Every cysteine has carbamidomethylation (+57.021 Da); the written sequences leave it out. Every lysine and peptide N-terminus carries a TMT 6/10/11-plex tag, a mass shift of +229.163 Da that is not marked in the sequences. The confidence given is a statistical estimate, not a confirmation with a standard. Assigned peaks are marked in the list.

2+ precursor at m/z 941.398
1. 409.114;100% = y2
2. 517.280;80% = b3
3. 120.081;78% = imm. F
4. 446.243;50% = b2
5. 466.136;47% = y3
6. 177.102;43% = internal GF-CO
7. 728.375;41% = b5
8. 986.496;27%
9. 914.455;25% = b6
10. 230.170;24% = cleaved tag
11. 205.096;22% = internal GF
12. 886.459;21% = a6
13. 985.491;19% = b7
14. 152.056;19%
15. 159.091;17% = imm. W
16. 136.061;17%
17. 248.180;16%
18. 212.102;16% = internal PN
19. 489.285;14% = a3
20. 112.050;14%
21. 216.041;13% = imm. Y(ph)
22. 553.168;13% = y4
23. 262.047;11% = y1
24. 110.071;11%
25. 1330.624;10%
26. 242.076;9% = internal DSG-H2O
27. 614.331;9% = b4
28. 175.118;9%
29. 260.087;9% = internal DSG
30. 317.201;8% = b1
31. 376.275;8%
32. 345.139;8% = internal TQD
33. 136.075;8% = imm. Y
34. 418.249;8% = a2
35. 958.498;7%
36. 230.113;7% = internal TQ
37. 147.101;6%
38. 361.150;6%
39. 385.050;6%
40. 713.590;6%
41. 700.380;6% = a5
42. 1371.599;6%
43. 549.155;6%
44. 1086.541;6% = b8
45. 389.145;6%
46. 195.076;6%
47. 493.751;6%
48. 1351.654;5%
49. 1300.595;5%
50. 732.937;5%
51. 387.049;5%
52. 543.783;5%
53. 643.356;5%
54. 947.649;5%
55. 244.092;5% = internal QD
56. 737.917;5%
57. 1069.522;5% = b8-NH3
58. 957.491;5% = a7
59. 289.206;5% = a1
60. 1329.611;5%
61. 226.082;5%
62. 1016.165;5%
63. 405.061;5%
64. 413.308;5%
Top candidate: SEAPNWATQDSGFY(ph) (very strong)
Modifications: phosphorylation on Y14; Elemental formula: C78[13C]4H114N18[15N]O30P; Monoisotopic mass: 1880.7821 Da; Share of listed intensity explained: 74%; Bond coverage: 12 of 13; Protein's organism: Homo sapiens; Order not fixed by the main ion series: Q9-D10

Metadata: Sample organism: Homo sapiens. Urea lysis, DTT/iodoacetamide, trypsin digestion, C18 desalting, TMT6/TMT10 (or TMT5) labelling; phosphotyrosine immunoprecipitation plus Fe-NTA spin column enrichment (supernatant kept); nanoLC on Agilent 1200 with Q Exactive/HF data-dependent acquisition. The sample: strain: patient-derived xenograft line GBM12; material: glioblastoma xenograft tumour tissue; health: glioblastoma; method: TMT5plex labelling. For digestion, trypsin was used. The method of fragmentation was HCD.